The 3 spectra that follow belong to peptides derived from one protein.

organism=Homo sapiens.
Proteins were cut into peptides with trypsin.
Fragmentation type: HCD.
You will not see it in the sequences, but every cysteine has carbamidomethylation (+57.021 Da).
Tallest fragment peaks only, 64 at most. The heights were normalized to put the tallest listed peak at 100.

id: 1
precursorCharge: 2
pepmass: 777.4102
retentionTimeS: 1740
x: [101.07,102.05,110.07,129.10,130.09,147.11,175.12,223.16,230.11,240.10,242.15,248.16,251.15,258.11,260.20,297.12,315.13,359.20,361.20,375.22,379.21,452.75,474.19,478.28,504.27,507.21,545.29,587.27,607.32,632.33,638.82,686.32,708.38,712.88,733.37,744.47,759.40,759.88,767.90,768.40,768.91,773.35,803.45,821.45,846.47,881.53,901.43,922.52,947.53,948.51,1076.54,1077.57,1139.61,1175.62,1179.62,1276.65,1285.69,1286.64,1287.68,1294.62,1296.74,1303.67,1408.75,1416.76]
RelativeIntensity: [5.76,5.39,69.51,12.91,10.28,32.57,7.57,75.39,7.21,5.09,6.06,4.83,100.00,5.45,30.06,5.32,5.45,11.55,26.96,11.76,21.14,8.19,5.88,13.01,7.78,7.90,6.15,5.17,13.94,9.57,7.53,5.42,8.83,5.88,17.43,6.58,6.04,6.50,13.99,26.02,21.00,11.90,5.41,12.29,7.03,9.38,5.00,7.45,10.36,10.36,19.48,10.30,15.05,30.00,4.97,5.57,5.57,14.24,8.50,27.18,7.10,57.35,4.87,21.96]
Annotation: 101.07 is imm(Q), 102.05 is imm(E), 110.07 is imm(H), 129.10 is y1-H2O, 130.09 is y1-NH3, 147.11 is y1, 223.16 is a2, 230.11 is int(TQ), 240.10 is int(QE-H2O), 242.15 is int(LQ), 251.15 is b2, 258.11 is int(QE), 260.20 is y2, 361.20 is b3-H2O, 375.22 is y3, 379.21 is b3, 452.75 is b8-H2O^2+, 474.19 is int(TQED), 478.28 is b4, 504.27 is y4, 607.32 is b5, 632.33 is y5, 638.82 is b11-H2O^2+, 708.38 is b6, 733.37 is y6, 768.40 is parent-H2O^2+, 768.91 is parent-NH3^2+, 803.45 is b7-H2O, 821.45 is b7, 846.47 is y7, 922.52 is b8, 1076.54 is y9, 1175.62 is y10, 1179.62 is b10, 1285.69 is y11-H2O, 1286.64 is y11-NH3, 1294.62 is b11, 1303.67 is y11, 1416.76 is y12
Putative peptide: HLQVETLTQEDIK (high)

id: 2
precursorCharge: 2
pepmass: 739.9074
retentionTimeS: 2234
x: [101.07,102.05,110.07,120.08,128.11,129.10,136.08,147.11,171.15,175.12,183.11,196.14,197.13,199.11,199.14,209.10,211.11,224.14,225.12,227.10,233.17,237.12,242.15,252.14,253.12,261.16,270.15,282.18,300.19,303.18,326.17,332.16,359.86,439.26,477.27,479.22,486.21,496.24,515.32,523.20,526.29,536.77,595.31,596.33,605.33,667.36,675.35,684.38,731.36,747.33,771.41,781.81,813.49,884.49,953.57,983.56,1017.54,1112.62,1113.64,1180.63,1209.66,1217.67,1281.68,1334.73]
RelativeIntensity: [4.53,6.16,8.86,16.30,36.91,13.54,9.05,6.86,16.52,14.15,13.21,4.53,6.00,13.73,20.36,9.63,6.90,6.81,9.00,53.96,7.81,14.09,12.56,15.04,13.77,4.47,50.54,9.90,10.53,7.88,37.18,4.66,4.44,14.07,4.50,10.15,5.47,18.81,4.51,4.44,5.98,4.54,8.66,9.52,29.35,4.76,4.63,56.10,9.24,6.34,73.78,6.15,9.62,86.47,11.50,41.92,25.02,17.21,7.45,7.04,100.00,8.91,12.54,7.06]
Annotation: 101.07 is imm(Q), 102.05 is imm(E), 128.11 is a1, 175.12 is y1, 199.11 is int(PE-CO), 227.10 is int(PE), 242.15 is a2, 252.14 is b2-H2O, 253.12 is b2-NH3, 270.15 is b2, 282.18 is int(VLS-H2O), 300.19 is int(VLS), 303.18 is y2, 326.17 is int(PEV), 439.26 is int(PEVL), 479.22 is b4-NH3, 496.24 is b4, 526.29 is int(PEVLS), 595.31 is b5, 596.33 is y11-H2O^2+, 605.33 is y11^2+, 684.38 is y6, 771.41 is y7, 884.49 is y8, 983.56 is y9, 1112.62 is y10, 1209.66 is y11
Putative peptide: [Acetyl]-LNPEVLSPNAVQR (fairly high)

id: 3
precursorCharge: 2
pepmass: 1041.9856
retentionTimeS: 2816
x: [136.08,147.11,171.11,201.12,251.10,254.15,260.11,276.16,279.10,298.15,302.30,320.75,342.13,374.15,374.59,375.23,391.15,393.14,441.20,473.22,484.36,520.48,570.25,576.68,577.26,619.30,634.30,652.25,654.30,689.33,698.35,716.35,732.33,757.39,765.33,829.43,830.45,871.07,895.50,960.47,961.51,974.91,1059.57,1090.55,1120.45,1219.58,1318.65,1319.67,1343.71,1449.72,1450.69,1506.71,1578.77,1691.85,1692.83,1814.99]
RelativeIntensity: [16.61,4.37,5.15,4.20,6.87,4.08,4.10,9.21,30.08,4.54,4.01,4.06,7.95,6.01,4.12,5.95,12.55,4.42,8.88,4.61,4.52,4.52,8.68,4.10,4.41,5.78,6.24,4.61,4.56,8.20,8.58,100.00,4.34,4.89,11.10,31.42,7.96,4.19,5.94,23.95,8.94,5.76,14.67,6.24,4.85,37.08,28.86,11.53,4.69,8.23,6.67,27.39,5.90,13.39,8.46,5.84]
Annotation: 136.08 is imm(Y), 147.11 is y1, 171.11 is int(LG), 251.10 is a2, 260.11 is int(VC), 276.16 is y2, 279.10 is b2, 342.13 is int(PED), 375.23 is y3, 391.15 is int(MVC), 441.20 is int(PEDV), 473.22 is y4-NH3, 570.25 is int(PEDVE), 577.26 is b6, 619.30 is y5, 634.30 is b7, 698.35 is y6-H2O, 716.35 is y6, 765.33 is b8, 829.43 is y7, 960.47 is y8, 1219.58 is y10, 1318.65 is y11, 1506.71 is y13
Putative peptide: YDLGGAGMVCVMLPEDVEK (high)

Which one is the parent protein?
Cytochrome P450 11B1, mitochondrial (CYP11B1, P15538).

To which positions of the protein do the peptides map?
YDLGGAGMVCVMLPEDVEK (81-99), LNPEVLSPNAVQR (144-156), HLQVETLTQEDIK (470-482).

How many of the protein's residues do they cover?
9% of the sequence (45 out of 503 residues).